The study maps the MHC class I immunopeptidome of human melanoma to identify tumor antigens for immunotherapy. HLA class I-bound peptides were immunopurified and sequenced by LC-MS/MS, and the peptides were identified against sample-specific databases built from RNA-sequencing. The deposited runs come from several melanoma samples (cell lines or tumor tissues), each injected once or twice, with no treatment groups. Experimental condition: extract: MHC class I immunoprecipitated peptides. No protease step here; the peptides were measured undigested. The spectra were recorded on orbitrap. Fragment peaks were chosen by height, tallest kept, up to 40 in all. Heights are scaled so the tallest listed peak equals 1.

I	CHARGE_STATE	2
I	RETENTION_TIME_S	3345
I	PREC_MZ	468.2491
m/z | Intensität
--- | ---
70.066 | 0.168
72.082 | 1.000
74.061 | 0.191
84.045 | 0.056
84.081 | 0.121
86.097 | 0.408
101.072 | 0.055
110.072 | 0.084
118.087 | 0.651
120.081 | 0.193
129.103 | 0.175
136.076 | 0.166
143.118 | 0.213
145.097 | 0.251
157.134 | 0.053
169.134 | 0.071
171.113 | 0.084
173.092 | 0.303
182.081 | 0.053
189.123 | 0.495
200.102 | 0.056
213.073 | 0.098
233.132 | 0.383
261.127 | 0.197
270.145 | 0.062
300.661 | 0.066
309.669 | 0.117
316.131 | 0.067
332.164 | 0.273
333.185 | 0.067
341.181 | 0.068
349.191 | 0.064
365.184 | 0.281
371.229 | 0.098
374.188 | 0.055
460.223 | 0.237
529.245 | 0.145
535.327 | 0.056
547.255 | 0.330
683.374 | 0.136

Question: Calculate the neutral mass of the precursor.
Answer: 934.484 Da [(m/z − 1.00728) × 2].

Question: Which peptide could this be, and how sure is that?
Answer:
1. M(ox)IAQSVTAV, 99%

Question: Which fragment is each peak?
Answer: 72.082 Imm-V; 74.061 Imm-T; 84.045 Imm-Q-NH3; 86.097 Imm-L/I; 101.072 Imm-Q; 118.087 y1; 145.097 internal TA-CO; 171.113 y2-H2O; 173.092 internal TA; 189.123 y2; 200.102 internal AQ; 233.132 a2; 261.127 b2; 332.164 b3; 371.229 y4-H2O; 460.223 b4; 529.245 b5-H2O; 547.255 b5; 683.374 b7-CH4SO

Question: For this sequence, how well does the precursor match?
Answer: Theory gives m/z 468.2470; the error is then +4.6 ppm.